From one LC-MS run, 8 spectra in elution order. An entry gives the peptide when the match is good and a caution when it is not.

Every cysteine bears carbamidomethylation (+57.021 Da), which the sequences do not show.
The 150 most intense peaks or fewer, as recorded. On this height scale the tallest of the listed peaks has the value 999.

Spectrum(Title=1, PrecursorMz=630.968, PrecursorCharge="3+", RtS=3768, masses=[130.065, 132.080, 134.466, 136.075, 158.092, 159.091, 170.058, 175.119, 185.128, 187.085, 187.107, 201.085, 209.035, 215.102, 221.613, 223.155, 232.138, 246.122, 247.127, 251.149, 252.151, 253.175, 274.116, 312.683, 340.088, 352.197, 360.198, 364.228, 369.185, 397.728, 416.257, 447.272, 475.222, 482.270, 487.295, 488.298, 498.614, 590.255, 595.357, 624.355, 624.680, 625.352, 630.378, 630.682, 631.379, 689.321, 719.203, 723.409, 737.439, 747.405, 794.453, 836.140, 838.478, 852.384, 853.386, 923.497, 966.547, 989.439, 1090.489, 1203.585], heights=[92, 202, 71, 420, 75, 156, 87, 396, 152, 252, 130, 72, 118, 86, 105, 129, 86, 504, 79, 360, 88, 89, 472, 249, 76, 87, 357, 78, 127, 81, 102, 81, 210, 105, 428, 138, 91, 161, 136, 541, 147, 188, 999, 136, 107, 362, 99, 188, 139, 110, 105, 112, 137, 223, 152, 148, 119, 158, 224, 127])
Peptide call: SWYLHLTHYVDDQGR at M+1, 99%
Taxon: Nitrospira moscoviensis | Residues the ladder does not order: S1-W2, Y3-H5
Fragment annotation: y(1)+ 175.119, y(2)+ 232.138, y(3)+ 360.198, y(4)+ 475.222, y(5)+ 590.255, y(6)+ 689.321, y(7)+ 852.384, y(8)+ 989.439, y(9)+ 1090.489, y(10)+ 1203.585, b(2)+ 274.116, y(1)-NH3+ 158.092, a(2)+ 246.122, internal VD-CO 187.107, internal VD 215.102, internal LH-CO 223.155, internal LH 251.149, internal HLT 352.197, imm. Y 136.075, imm. W 159.091, a(2)+ 13C 247.127, internal LH 13C 252.151, y(7)+ 13C 853.386

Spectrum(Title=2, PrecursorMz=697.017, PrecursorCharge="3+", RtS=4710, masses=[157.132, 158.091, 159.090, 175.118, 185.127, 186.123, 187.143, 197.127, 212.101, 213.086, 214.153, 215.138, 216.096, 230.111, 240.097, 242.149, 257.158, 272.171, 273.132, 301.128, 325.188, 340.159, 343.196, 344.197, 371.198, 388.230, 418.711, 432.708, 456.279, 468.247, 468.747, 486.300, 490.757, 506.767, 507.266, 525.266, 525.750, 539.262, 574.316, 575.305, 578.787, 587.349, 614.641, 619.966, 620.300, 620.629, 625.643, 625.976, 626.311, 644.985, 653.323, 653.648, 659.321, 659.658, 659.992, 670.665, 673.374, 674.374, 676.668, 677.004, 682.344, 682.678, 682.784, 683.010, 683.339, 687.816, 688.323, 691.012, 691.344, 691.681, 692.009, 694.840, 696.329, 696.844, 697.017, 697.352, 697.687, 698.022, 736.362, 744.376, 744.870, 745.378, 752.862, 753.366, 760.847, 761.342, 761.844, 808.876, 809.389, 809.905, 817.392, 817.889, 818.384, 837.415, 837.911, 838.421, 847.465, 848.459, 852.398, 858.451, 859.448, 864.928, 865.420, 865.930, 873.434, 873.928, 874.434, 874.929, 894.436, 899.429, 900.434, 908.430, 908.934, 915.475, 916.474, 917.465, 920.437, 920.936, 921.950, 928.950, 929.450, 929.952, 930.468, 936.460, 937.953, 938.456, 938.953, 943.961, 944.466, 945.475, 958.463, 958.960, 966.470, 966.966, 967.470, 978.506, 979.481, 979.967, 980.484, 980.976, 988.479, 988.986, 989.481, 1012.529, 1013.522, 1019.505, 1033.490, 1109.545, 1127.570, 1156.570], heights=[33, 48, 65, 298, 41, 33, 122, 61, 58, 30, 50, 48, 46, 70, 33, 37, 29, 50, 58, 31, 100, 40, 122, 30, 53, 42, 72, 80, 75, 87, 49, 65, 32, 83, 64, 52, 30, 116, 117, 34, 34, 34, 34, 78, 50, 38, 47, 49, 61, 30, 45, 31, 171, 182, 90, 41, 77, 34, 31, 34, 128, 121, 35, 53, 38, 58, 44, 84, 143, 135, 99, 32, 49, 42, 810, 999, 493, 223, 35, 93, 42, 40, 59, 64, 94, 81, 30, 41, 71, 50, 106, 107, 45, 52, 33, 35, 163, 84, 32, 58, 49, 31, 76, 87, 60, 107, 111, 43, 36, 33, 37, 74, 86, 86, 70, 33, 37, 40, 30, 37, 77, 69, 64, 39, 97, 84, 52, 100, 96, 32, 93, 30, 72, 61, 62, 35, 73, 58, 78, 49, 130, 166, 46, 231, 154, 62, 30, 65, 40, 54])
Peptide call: ITQLIEQVNPGGQVWNVR with a calcium ion in place of two protons (+37.947 Da) (unlocalised), 90%
Fragment annotation: y(1)+ 175.118, y(3)+ 388.230, y(5)+ 673.374, y(7)+ 858.451, y(8)+ 915.475, y(9)+ 1012.529, y(9)++ 506.767, y(13)++ 760.847, y(14)++ 817.392, y(15)++ 873.928, y(16)++ 937.953, y(16)+++ 625.643, y(17)++ 988.479, y(17)+++ 659.321, b(2)+ 215.138, b(3)+ 343.196, b(4)+ 456.279, y(1)-NH3+ 158.091, y(2)-NH3+ 257.158, y(3)-NH3+ 371.198, y(10)-NH3+ 1109.545, y(14)-NH3++ 808.876, y(15)-H2O++ 864.928, y(15)-NH3++ 865.420, y(16)-H2O++ 928.950, y(16)-NH3++ 929.450, y(17)-H2O++ 979.481, y(17)-NH3++ 979.967, b(2)-H2O+ 197.127, b(3)-H2O+ 325.188, b(10)-H2O+ 1156.570, a(2)+ 187.143, parent-H2O+++ 691.012, parent-NH3+++ 691.344, parent+++ 697.017, internal NP 212.101, internal QL-CO 214.153, internal TQ 230.111, internal QL 242.149, internal WN-CO 273.132, internal WN 301.128, internal PGGQ 340.159, imm. W 159.090, b(3)+ 13C 344.197, y(9)++ 13C 507.266, y(16)+++ 13C 625.976, y(16)+++ 13C2 626.311, y(17)+++ 13C 659.658, y(17)+++ 13C2 659.992, y(5)+ 13C 674.374, parent-NH3+++ 13C 691.681, parent-NH3+++ 13C2 692.009, parent+++ 13C 697.352, parent+++ 13C2 697.687, parent+++ 13C3 698.022, y(13)++ 13C 761.342, y(13)++ 13C2 761.844, y(14)++ 13C 817.889, y(14)++ 13C2 818.384, y(7)+ 13C 859.448, y(15)++ 13C 874.434, y(15)++ 13C2 874.929, y(8)+ 13C 916.474, y(16)-NH3++ 13C 929.952, y(16)++ 13C 938.456, y(16)++ 13C2 938.953, y(17)++ 13C 988.986, y(17)++ 13C2 989.481

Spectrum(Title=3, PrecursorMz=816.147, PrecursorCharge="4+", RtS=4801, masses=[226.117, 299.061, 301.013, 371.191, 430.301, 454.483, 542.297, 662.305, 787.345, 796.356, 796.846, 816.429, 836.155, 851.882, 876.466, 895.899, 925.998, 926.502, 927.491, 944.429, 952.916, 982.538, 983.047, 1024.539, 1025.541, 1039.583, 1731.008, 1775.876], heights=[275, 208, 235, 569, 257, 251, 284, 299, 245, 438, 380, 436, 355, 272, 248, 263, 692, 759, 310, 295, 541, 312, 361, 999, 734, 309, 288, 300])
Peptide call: FAHNM[Oxidation]DLHAVNGPGGGAGANLAFPGATGVFTFK at M+2, 55%; alternatively something else, 45%
Fragment annotation: y(4)+ 542.297, y(9)+ 927.491, y(10)+ 1024.539, b(12)++ 662.305, b(16)++ 796.356, b(19)++ 895.899, b(20)++ 952.916, b(16)-H2O++ 787.345, b(18)-NH3++ 851.882, b(20)-NH3++ 944.429, internal PGA 226.117, y(10)+ 13C 1025.541

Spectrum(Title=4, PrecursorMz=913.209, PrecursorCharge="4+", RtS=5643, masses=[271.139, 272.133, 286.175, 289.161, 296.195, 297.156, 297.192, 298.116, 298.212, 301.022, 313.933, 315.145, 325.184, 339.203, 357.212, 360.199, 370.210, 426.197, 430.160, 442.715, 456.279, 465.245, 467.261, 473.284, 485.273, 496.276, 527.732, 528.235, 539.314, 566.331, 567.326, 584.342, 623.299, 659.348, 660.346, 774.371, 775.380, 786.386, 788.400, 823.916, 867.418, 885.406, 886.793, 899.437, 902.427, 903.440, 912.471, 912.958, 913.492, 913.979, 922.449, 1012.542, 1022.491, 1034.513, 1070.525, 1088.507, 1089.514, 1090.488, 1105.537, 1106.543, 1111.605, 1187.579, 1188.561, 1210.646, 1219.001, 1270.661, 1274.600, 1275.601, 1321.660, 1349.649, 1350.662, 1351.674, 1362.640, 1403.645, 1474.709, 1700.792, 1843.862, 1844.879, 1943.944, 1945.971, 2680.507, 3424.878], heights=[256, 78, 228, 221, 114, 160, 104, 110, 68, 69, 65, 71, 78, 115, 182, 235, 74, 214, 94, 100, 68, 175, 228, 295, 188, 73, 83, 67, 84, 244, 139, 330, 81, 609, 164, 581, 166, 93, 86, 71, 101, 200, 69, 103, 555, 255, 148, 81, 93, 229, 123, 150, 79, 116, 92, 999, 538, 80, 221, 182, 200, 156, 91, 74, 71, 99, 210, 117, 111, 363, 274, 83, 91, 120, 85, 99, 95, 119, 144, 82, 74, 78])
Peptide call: TLAAQVPGGLGTPSVHM[Oxidation]APFPQAESVWQDGELANR at M+2, 55%; alternatively TLAAQVP[Oxidation]GGLGTPSVHMAPFPQAESVWQDGELANR at M+2, 25%; alternatively something else, 20%
The fragments leave the site open.
Taxon: Nitrospira moscoviensis
Fragment annotation for the leading candidate: y(2)+ 289.161, y(3)+ 360.199, y(4)+ 473.284, y(6)+ 659.348, y(7)+ 774.371, y(8)+ 902.427, y(9)+ 1088.507, y(10)+ 1187.579, y(11)+ 1274.600, y(12)+ 1403.645, y(13)+ 1474.709, y(17)+ 1943.944, b(3)+ 286.175, b(4)+ 357.212, b(5)+ 485.273, b(6)+ 584.342, y(2)-NH3+ 272.133, y(8)-NH3+ 885.406, y(8)-H2O++ 442.715, b(4)-H2O+ 339.203, b(5)-H2O+ 467.261, b(6)-H2O+ 566.331, internal AAQ 271.139, internal PQA 297.156, internal WQ 315.145, internal QVP 325.184, internal AAQV 370.210, internal PQAE 426.197, y(6)+ 13C 660.346, y(7)+ 13C 775.380, y(9)+ 13C 1089.514, y(11)+ 13C 1275.601

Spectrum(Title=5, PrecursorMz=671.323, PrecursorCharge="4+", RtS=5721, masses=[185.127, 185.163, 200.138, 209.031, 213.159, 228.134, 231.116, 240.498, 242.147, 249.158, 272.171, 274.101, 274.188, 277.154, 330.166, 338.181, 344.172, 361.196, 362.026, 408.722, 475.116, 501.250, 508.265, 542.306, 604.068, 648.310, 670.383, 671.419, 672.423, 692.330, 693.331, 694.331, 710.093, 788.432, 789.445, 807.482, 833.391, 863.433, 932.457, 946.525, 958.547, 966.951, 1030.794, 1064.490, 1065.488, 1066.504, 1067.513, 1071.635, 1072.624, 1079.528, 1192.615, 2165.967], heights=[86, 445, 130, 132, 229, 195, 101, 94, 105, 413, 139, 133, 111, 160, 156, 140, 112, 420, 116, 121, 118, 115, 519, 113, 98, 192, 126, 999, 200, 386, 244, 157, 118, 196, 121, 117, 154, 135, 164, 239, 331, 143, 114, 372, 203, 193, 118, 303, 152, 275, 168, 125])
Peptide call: IQECHDWLAQAHLFVGQFYYR at M+1, 90%
Taxon: Nitrospira moscoviensis | Residues the ladder does not order: I1-Q2, E3-H12, G16-Q17, Y20-R21
Fragment annotation: y(2)+ 338.181, y(3)+ 501.250, y(4)+ 648.310, y(6)+ 833.391, y(7)+ 932.457, y(8)+ 1079.528, y(9)+ 1192.615, b(2)+ 242.147

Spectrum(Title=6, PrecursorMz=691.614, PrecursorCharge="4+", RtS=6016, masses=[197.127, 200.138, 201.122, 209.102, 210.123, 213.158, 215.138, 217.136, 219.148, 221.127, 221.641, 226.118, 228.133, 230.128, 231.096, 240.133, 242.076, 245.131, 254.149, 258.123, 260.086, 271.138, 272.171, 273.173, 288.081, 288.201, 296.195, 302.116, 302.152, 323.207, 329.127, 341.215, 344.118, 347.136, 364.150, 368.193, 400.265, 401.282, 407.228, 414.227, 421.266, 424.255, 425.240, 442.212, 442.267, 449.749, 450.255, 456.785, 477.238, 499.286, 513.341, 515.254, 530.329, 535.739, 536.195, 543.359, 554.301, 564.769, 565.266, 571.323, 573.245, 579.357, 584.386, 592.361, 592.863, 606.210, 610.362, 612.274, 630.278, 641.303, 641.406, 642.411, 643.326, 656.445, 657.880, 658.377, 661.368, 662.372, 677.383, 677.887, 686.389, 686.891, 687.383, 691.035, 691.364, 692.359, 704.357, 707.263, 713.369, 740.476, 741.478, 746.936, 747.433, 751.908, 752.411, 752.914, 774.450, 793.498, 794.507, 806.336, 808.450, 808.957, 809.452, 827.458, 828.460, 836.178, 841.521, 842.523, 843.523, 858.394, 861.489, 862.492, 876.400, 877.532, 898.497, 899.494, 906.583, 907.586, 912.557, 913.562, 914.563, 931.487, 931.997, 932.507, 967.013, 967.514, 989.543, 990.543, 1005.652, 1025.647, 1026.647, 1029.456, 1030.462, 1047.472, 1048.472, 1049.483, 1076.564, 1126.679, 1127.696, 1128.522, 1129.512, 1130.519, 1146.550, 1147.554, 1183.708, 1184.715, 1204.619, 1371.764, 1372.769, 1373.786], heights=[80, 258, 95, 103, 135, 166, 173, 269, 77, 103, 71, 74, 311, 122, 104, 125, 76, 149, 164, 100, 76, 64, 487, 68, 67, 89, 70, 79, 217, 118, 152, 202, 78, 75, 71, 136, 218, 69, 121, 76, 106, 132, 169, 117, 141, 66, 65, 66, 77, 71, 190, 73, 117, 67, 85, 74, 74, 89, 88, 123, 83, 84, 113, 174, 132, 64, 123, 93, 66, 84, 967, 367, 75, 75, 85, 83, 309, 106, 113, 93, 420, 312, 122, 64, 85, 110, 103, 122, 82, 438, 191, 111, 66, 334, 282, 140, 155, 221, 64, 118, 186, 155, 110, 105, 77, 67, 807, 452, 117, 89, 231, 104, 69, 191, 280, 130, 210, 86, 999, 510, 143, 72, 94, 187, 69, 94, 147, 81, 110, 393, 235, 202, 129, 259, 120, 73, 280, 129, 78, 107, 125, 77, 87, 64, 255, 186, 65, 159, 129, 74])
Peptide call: QVITFDGDGNVLMGMGTLATVGALKPR at M+2, 99%
Taxon: Nitrospira moscoviensis | Residues the ladder does not order: Q1-V2, F5-D6, G7-D8, G9-N10, P26-R27
Fragment annotation: y(2)+ 272.171, y(3)+ 400.265, y(4)+ 513.341, y(5)+ 584.386, y(6)+ 641.406, y(7)+ 740.476, y(8)+ 841.521, y(8)++ 421.266, y(9)+ 912.557, y(9)++ 456.785, y(10)+ 1025.647, y(11)+ 1126.679, y(12)+ 1183.708, y(12)++ 592.361, y(13)++ 657.880, y(14)+ 1371.764, y(14)++ 686.389, y(15)++ 751.908, y(16)++ 808.450, b(2)+ 228.133, b(3)+ 341.215, b(4)+ 442.267, b(6)+ 704.357, b(8)+ 876.400, b(10)+ 1047.472, b(11)+ 1146.550, y(14)-H2O++ 677.383, b(2)-H2O+ 210.123, b(3)-H2O+ 323.207, b(4)-H2O+ 424.255, b(4)-NH3+ 425.240, b(5)-H2O+ 571.323, b(8)-H2O+ 858.394, b(10)-H2O+ 1029.456, b(11)-H2O+ 1128.522, b(11)-NH3+ 1129.512, a(2)+ 200.138, internal IT-H2O 197.127, internal TV 201.122, internal VI 213.158, internal IT 215.138, internal LM-CO 217.136, internal LM 245.131, internal GNV 271.138, internal DGD 288.081, internal LMG 302.152, internal GDGN 344.118, internal GMGT 347.136, internal TFD 364.150, y(2)+ 13C 273.173, y(12)++ 13C 592.863, y(6)+ 13C 642.411, y(13)++ 13C 658.377, y(14)-H2O++ 13C 677.887, y(14)++ 13C 686.891, y(7)+ 13C 741.478, y(15)++ 13C 752.411, y(15)++ 13C2 752.914, y(16)++ 13C 808.957, y(16)++ 13C2 809.452, y(8)+ 13C 842.523, y(8)+ 13C2 843.523, y(9)+ 13C 913.562, y(9)+ 13C2 914.563, y(10)+ 13C 1026.647, b(10)-H2O+ 13C 1030.462, b(10)+ 13C 1048.472, b(10)+ 13C2 1049.483, b(11)-NH3+ 13C 1130.519, b(11)+ 13C 1147.554, y(12)+ 13C 1184.715, y(14)+ 13C 1372.769

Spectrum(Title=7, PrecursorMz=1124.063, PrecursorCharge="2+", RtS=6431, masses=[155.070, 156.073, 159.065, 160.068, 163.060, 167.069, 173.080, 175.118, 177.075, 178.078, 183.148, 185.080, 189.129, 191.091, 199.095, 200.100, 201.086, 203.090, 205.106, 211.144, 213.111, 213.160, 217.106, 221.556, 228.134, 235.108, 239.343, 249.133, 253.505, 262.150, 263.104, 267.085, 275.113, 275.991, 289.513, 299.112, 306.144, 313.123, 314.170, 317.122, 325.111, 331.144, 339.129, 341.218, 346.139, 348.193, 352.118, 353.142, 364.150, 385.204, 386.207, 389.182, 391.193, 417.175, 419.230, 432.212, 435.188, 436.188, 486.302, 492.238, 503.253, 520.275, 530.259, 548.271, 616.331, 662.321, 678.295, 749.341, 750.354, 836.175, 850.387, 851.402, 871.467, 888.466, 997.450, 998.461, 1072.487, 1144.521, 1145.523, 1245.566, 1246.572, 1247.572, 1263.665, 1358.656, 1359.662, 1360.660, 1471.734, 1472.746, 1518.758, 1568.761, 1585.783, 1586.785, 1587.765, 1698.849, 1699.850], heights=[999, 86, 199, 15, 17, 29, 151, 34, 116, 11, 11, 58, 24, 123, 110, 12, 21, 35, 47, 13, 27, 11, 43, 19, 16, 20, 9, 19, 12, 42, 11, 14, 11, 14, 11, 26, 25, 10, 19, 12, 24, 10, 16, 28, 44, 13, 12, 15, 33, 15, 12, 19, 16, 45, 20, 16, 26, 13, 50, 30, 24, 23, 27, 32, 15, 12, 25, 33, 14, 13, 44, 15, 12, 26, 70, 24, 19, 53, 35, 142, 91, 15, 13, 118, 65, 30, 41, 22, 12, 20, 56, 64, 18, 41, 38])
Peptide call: EAYALLNLITFFTAGETESR at M+1, 99%
Taxon: Nitrospira moscoviensis | Residues the ladder does not order: E1-A2, G15-E16
Fragment annotation: y(1)+ 175.118, y(2)+ 262.150, y(3)+ 391.193, y(4)+ 492.238, y(6)+ 678.295, y(7)+ 749.341, y(8)+ 850.387, y(9)+ 997.450, y(10)+ 1144.521, y(11)+ 1245.566, y(12)+ 1358.656, y(13)+ 1471.734, y(14)+ 1585.783, y(15)+ 1698.849, b(2)+ 201.086, b(3)+ 364.150, b(4)+ 435.188, b(5)+ 548.271, b(8)+ 888.466, y(14)-NH3+ 1568.761, b(3)-H2O+ 346.139, b(4)-H2O+ 417.175, b(5)-H2O+ 530.259, b(8)-NH3+ 871.467, a(5)+ 520.275, internal AYA 306.144, internal LLN 341.218, internal YAL 348.193, internal AYAL 419.230, b(4)+ 13C 436.188, y(9)+ 13C 998.461, y(10)+ 13C 1145.523, y(11)+ 13C 1246.572, y(11)+ 13C2 1247.572, y(12)+ 13C 1359.662, y(12)+ 13C2 1360.660, y(13)+ 13C 1472.746, y(14)+ 13C 1586.785, y(15)+ 13C 1699.850

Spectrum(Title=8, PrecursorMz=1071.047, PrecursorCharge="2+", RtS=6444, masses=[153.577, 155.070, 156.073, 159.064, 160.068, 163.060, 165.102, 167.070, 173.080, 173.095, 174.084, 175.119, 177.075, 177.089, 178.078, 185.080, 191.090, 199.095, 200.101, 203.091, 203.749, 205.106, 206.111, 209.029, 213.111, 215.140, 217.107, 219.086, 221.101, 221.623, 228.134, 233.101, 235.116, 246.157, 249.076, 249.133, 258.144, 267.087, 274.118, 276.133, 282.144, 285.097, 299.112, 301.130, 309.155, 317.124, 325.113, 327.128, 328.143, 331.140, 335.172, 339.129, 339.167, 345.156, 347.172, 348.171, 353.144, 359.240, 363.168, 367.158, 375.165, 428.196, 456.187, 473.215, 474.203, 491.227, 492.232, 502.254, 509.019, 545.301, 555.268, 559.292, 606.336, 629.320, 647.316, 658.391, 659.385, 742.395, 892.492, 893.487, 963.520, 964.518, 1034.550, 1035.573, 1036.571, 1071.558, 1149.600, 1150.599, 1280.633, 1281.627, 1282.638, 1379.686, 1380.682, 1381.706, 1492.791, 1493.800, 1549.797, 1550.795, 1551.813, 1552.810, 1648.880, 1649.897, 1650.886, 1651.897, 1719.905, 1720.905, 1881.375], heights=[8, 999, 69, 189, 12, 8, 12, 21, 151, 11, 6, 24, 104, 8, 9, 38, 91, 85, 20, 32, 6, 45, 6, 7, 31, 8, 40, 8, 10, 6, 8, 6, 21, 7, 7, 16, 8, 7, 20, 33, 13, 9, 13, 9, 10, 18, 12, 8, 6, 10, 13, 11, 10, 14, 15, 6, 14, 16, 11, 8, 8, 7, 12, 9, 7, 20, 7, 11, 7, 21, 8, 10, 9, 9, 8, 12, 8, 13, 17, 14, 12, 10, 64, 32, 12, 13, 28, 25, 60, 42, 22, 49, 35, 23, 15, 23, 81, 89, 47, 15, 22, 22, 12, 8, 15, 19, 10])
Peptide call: GSFQAVGLVMDAASFLGELAR at M+2, 99%
Taxon: Nitrospira moscoviensis | Residues the ladder does not order: G1-Q4, S14-F15, G17-E18
Fragment annotation: y(1)+ 175.119, y(2)+ 246.157, y(3)+ 359.240, y(5)+ 545.301, y(6)+ 658.391, y(8)+ 892.492, y(9)+ 963.520, y(10)+ 1034.550, y(11)+ 1149.600, y(12)+ 1280.633, y(13)+ 1379.686, y(14)+ 1492.791, y(15)+ 1549.797, y(16)+ 1648.880, y(17)+ 1719.905, b(5)+ 491.227, b(7)+ 647.316, b(3)-H2O+ 274.118, b(5)-H2O+ 473.215, b(5)-NH3+ 474.203, b(8)-H2O+ 742.395, b(5)+ 13C 492.232, y(8)+ 13C 893.487, y(9)+ 13C 964.518, y(11)+ 13C 1150.599, y(12)+ 13C 1281.627, y(12)+ 13C2 1282.638, y(13)+ 13C 1380.682, y(14)+ 13C 1493.800, y(15)+ 13C 1550.795, y(16)+ 13C 1649.897, y(17)+ 13C 1720.905

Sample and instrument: Species sampled: Nitrospira moscoviensis. Deep discovery proteomics of the nitrite-oxidizing bacterium Nitrospira moscoviensis grown on nitrite in a membrane bioreactor, to confirm expression of a genome-scale metabolic model. A soluble/whole-cell protein digest was split into 8 high pH reversed-phase fractions, and a membrane protein fraction was digested with five protease schemes; each was injected in duplicate. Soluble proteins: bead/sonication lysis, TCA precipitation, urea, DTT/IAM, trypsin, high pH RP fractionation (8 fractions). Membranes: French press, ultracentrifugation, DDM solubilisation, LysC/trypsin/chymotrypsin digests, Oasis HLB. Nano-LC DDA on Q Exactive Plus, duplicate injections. Recorded for this sample: run type: fraction series; strain: M-1; genome: NZ_CP011801.1; material: cells; medium: NOB mineral salts medium with nitrite; setting: membrane bioreactor, steady state; extract: soluble protein fraction, high pH reversed-phase fractionated; fraction: high pH fraction 8. Proteolysis: trypsin.